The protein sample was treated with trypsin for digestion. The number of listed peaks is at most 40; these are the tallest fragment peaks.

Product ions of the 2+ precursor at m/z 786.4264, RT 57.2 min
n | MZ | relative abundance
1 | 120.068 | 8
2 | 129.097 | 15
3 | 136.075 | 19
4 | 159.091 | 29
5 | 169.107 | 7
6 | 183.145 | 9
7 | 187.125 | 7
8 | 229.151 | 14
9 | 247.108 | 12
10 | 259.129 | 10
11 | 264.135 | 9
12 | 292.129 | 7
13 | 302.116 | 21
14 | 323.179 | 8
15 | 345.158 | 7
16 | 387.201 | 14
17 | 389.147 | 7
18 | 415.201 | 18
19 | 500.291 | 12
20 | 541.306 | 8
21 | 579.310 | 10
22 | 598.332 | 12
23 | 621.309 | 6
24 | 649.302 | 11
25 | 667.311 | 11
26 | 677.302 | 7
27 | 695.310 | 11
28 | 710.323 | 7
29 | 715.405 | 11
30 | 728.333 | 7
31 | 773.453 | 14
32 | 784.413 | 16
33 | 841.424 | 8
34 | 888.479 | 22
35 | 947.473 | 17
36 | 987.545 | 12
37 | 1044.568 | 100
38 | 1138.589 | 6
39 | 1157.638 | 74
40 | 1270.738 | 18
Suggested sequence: GPM[Oxidation]IIGVDVIEGSLR 90%
Formula: C68H118N18O22S
Calculated mass: 1570.8389 Da
Precursor mass error: -0.4 ppm
Backbone bonds with an ion: 6 of 14
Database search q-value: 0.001
Measured neutral mass: 1570.838 Da
Residues the ladder does not order: G1-M3, V9-R15
Peak annotations:
1044.568	y10
888.479	y8
302.116	b3
1270.738	y12
415.201	b4
773.453	y7
987.545	y9